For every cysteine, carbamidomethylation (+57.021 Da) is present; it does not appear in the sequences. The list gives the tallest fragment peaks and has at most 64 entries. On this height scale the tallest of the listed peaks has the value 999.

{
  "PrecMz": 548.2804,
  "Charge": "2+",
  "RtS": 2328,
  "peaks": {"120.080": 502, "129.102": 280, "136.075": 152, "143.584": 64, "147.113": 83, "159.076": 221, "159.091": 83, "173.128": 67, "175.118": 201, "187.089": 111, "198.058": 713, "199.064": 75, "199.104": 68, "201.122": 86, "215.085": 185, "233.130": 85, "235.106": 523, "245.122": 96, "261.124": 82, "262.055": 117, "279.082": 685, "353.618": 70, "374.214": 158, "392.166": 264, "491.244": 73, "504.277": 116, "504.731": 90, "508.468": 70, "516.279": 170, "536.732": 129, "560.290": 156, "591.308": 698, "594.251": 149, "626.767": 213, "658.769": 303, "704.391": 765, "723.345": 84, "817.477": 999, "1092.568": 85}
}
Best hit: MM(ox)IISELSR (more likely than not); M(ox)MIISELSR (less likely)
Protein match: RNA polymerase II-associated protein 3 (rpap-3, Q18405) | Species: Caenorhabditis elegans | Neutral mass: 1094.546 Da
Fragment assignments (best match): 175.118: y1 | 504.277: y4 | 591.308: y5 | 704.391: y6 | 817.477: y7 | 279.082: b2 | 392.166: b3 | 245.122: y2-17 | 215.085: b2-64 | 516.279: precursor-64(2+) | 173.128: internal IS-28 | 201.122: internal IS | 233.130: internal M(ox)I-28 | 261.124: internal M(ox)I

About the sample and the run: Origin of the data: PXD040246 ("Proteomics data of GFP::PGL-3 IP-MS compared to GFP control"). Derived from Caenorhabditis elegans. The sample: material: embryos; treatment: heat stress (26 °C); extract: GFP-Trap immunoprecipitation. The proteins underwent trypsin digestion. Precursors were fragmented using HCD; instrument: Orbitrap Exploris 480.